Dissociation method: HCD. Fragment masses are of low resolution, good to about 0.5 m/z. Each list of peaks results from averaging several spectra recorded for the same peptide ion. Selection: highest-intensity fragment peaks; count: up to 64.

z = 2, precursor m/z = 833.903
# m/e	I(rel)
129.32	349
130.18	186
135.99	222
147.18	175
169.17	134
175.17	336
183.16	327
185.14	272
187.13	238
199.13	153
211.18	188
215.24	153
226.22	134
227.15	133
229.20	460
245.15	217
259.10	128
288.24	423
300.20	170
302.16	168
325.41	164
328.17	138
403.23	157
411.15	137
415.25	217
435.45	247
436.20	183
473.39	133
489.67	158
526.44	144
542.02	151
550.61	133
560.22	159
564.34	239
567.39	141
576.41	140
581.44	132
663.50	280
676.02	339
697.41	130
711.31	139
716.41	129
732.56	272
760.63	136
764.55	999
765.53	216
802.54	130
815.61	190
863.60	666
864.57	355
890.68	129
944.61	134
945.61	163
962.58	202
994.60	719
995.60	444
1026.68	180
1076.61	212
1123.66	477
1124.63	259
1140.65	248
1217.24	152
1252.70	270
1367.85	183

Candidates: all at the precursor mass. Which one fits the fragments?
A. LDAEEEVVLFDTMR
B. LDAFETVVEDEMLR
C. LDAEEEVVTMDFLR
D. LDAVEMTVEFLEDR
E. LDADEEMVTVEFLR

E, i.e. LDADEEMVTVEFLR.

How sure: high, 99%
Fragment annotation: y1 +R (175.17), y2 +L (288.24), y3 +F (435.45), y4 +E (564.34), y5 +V (663.50), y6 +T (764.55), y7 +V (863.60), y8 +M (994.60), y9 +E (1123.66), y10 +E (1252.70), y11 +D (1367.85), b2 +LD (229.20), b3 +A (300.20), b4 +D (415.25), b2-H2O (211.18), y6 iso1 (765.53), y7 iso1 (864.57), y8 iso1 (995.60), y9 iso1 (1124.63)